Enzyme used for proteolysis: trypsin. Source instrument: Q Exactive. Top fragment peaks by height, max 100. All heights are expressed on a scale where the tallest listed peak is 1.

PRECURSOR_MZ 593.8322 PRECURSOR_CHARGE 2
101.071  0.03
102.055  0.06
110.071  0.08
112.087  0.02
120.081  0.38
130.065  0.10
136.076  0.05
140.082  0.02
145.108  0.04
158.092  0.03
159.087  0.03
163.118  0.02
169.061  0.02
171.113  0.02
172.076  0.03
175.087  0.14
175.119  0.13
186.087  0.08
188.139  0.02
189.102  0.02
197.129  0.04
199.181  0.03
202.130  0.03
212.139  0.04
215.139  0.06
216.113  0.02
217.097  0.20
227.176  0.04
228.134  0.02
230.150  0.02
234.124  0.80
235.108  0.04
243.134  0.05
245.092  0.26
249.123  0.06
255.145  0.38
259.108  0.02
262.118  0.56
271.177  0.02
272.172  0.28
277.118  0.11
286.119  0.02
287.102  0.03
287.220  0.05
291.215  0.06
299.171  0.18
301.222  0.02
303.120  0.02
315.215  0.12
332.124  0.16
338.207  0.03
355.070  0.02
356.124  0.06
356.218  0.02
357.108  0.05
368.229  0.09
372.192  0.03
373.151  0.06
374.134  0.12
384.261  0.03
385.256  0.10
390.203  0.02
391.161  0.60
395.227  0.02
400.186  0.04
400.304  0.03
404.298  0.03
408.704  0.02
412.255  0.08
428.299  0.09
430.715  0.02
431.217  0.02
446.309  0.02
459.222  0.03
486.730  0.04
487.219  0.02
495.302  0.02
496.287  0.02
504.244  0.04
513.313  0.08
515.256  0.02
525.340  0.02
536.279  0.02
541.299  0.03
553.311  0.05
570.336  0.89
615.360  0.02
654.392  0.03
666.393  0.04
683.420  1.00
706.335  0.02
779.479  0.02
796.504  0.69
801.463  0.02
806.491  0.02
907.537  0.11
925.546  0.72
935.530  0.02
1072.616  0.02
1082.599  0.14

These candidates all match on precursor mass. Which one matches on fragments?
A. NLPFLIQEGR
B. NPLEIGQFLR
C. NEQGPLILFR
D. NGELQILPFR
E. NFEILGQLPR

NFEILGQLPR, listed as E.

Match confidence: confident, 99%
Peak annotations:
y1	175.12
y2	272.17
y3	385.26
y4	513.31
y5	570.34
y6	683.42
y7	796.50
y8	925.55
y9	1072.62
b2	262.12
b3	391.16
b4	504.24
y1-NH3	158.09
y2-NH3	255.15
y3-NH3	368.23
y4-H2O	495.30
y4-NH3	496.29
y5-NH3	553.31
y6-NH3	666.39
y7-NH3	779.48
y8-H2O	907.54
b2-NH3	245.09
b3-H2O	373.15
b3-NH3	374.13
b4-NH3	487.22
a2	234.12
LG internal	171.11
GQ internal	186.09
IL-CO internal	199.18
EI-CO internal	215.14
IL internal	227.18
EI internal	243.13
FE-CO internal	249.12
FE-H2O internal	259.11
FE internal	277.12
LGQ internal	299.17
EIL-H2O internal	338.21
EIL internal	356.22
FEI-H2O internal	372.19
FEI internal	390.20
ILGQ internal	412.26
Q immonium	101.07
E immonium	102.06
R-NH3 immonium	112.09
F immonium	120.08